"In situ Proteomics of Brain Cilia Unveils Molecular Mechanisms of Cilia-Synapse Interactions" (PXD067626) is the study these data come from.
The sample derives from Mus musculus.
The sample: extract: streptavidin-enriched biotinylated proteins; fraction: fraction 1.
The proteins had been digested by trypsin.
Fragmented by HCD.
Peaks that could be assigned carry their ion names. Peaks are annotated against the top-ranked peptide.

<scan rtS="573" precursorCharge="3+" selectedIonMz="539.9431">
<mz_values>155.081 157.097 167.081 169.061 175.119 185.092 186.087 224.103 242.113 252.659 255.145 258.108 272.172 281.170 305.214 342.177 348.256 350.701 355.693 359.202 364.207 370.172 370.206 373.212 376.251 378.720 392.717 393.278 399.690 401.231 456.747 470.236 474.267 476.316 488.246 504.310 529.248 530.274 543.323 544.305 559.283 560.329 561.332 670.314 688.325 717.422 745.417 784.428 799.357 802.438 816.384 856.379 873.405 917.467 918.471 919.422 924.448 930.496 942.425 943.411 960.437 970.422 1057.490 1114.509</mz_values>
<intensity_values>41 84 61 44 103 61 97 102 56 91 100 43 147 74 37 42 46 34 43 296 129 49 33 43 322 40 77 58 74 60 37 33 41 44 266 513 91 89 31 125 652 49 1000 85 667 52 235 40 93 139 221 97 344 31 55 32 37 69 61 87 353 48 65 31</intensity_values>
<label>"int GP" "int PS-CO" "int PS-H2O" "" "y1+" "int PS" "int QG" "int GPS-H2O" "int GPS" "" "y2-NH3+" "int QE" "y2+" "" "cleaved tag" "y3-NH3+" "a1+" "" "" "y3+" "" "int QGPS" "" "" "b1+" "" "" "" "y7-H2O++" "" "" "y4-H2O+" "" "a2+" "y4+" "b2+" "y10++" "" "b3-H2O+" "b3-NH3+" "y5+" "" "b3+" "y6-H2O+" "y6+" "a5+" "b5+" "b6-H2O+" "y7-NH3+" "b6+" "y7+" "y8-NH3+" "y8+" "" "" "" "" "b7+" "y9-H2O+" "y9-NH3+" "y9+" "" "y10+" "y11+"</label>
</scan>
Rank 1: [TMTpro]-AQGPSGQEAESPR (prob. 99%)
PTMs: a TMTpro tag on the N-terminus | Theoretical neutral mass: 1616.8079 Da | Explained intensity: 86% | Cleavages seen: 12 of 12 | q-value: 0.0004 | Source protein: Protein bassoon (Bsn, O88737) | Position in protein: 111-123 | Measured neutral mass: 1616.807 Da